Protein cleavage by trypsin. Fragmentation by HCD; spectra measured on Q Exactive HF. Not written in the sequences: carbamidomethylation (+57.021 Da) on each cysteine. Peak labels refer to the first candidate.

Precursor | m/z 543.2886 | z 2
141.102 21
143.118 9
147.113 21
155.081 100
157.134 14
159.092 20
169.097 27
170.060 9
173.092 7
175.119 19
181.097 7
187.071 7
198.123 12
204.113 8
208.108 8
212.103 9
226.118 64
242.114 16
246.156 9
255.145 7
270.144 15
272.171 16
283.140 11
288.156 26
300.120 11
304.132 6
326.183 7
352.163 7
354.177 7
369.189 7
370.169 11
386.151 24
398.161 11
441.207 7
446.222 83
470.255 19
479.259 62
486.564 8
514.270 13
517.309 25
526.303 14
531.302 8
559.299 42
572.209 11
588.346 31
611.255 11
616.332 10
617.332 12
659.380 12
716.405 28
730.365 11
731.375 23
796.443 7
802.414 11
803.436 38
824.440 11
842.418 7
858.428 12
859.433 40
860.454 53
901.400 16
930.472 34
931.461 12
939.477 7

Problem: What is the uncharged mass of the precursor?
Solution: Mass (neutral) 1084.563 Da, computed as (m/z − 1.00728) × 2.

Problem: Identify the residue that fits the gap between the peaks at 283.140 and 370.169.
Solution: It works out to 87.029, which fits serine (S) (residue mass 87.032).

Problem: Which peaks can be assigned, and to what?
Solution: b3 at 226.118; y11 2+ at 479.259; y10 at 860.454; y9 at 803.436; y6 at 588.346; y8 at 716.405; y5 at 517.309; y1 at 175.119; y11-H2O 2+ at 470.255; int(PGS) at 242.114; y7 at 659.380; a3 at 198.123; b4 at 283.140; b5 at 370.169; b3-H2O at 208.108; int(PGSGAA) at 441.207; b5-H2O at 352.163; a4 at 255.145

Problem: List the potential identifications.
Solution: {"GAPGSGAAAATVR": "firm"}

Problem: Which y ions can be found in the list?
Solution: y1, y5, y6, y7, y8, y9, y10 and y11.

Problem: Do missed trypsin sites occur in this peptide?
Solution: No.